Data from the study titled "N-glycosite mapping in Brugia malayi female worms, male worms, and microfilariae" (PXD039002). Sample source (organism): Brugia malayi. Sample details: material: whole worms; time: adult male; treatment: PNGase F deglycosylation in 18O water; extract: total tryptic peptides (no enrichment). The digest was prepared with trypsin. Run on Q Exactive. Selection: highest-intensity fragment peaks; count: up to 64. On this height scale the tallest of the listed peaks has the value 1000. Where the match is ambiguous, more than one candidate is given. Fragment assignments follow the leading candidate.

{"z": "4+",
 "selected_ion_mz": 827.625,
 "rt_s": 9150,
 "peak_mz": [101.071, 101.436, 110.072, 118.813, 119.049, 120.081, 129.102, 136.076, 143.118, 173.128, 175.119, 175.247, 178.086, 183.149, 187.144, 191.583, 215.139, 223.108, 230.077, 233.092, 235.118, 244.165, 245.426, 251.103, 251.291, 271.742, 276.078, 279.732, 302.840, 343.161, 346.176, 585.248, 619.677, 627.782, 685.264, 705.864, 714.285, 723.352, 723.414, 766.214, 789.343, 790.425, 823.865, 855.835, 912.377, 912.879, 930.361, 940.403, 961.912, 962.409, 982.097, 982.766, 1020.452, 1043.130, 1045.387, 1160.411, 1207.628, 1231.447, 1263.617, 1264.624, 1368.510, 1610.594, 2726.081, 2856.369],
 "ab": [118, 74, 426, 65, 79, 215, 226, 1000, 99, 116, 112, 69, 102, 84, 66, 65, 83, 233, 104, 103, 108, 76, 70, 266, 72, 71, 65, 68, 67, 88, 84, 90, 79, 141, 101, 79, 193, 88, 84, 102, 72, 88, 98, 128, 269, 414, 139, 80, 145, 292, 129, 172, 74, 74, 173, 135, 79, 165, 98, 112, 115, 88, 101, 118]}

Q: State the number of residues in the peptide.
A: Peptide length = 28 residues.

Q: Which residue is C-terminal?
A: Arginine (R)

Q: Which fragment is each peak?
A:
175.119 y1 +R
585.248 y4 +YSC(+57.02)
714.285 y5 +E
930.361 y7 +TD
1045.387 y8 +D
1160.411 y9 +D
1231.447 y10 +A
1368.510 y11 +H
855.835 y14++ +NDL
912.377 y15++ +I
961.912 y16++ +V
982.097 y25+++
251.103 b2 +YS
233.092 b2-H2O
346.176 b3-H2O
627.782 b11-H2O++
223.108 a2
187.144 internal TL-CO
215.139 internal TL
230.077 internal ND
343.161 internal IND
101.071 imm(Q)
110.072 imm(H)
136.076 imm(Y)
912.879 y15++ iso1
962.409 y16++ iso1

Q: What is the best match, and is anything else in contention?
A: YSIYDKGDTQTLVINDLHADDTDEYSC(+57.02)R
Certainty: 99%

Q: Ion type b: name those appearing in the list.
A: b2.

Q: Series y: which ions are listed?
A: y1, y4, y5, y7, y8, y9, y10, y11, y14, y15, y16 and y25.

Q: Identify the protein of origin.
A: non-specific serine/threonine protein kinase (bma-unc-22, A0A0K0JSP5), residues 5575 to 5602.

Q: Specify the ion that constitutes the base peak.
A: At m/z 136.076 the ion is imm(Y), which denotes the immonium ion of tyrosine.